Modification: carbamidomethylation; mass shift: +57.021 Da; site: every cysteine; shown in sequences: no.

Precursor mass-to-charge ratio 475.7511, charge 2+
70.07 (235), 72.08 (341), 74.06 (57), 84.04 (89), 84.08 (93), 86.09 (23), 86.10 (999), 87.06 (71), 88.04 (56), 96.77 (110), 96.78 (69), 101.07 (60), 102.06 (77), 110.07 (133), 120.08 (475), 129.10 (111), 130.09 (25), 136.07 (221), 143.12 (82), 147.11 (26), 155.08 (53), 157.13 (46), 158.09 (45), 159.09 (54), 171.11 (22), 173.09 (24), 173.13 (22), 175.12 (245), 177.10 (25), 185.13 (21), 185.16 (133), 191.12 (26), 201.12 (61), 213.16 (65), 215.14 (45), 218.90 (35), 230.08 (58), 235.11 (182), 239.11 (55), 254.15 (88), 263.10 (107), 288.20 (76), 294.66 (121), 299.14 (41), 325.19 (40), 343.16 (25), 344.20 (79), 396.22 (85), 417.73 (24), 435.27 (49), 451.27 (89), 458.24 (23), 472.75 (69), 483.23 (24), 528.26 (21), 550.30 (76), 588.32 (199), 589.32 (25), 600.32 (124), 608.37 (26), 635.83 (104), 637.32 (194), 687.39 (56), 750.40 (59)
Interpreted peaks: 175.12 y1 +R, 288.20 y2 +L, 435.27 y3 +F, 550.30 y4 +D, 637.32 y5 +S, 750.40 y6 +L, 158.09 y1-17, 102.06 a1, 173.09 a2, 84.04 immonium E-18, 86.10 immonium L/I, 88.04 immonium D, 120.08 immonium F
Call: EALSDFLR
Assignment confidence: 0.95
Molecular formula: C42H67N11O14
Calculated mass: 949.4869 Da
Mass error: +0.8 ppm
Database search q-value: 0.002
Precursor neutral mass: 949.488 Da

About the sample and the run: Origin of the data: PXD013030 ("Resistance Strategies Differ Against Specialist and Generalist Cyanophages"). Experimental condition: organism: Synechococcus; treatment: cyanophage infection. The proteins underwent trypsin digestion. Which instrument and fragmentation? Q Exactive and HCD.